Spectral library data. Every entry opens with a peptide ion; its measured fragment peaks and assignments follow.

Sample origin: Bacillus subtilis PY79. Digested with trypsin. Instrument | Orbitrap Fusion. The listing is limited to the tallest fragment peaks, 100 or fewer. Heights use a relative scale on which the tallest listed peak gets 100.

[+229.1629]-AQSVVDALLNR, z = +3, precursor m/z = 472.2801
120.081 5
123.042 6
133.086 10
157.134 3 int AL-CO
159.076 4 int DA-CO
159.113 2 int SV-CO
175.119 14 y1
176.160 5
177.112 2
181.084 2
185.128 2 int AL
187.071 3 int DA
187.108 3 int SV
188.160 2
197.078 4
203.127 2
210.082 4
215.103 9 int VD
219.135 3
224.098 2
228.134 4 int LN
229.167 2
230.170 41 cleaved tag
235.650 2
245.153 2
248.181 11
255.109 4
258.161 3
259.263 54
271.143 2
272.136 13 y2-NH3
273.107 2
273.213 4 a1
283.116 3
285.185 4
286.140 6 int VDA
289.162 9 y2
294.190 2
300.156 8 int DAL
301.208 18 b1
311.147 2
315.177 4
315.260 14
318.234 5
331.218 6
342.271 3
343.255 31
358.229 4
359.213 27
368.193 4
375.273 2
376.276 9
385.220 8 y3-NH3
386.261 6
401.275 11 a2
402.247 30 y3
413.240 2 int DALL
415.780 8
417.149 7
429.267 42 b2
429.301 4
433.298 4
444.278 2
444.304 24
445.181 3
481.261 3
486.288 2
488.304 26 a3
489.361 3
498.289 59 b3-H2O
515.331 20 y4
516.299 100 b3
529.333 5
552.334 3
567.231 7
569.361 3
586.369 60 y5
597.357 11 b4-H2O
615.368 52 b4
623.293 5
630.383 2
657.380 2
658.378 10
669.378 2
683.386 2 y6-H2O
684.371 4 y6-NH3
701.396 64 y6
714.437 6 b5
715.304 3
717.530 2
733.377 3
744.419 2
772.422 6
782.455 3 y7-H2O
785.539 3
799.545 5
800.465 30 y7
829.464 25 b6
855.459 3
900.501 6 b7
Match confidence: 99%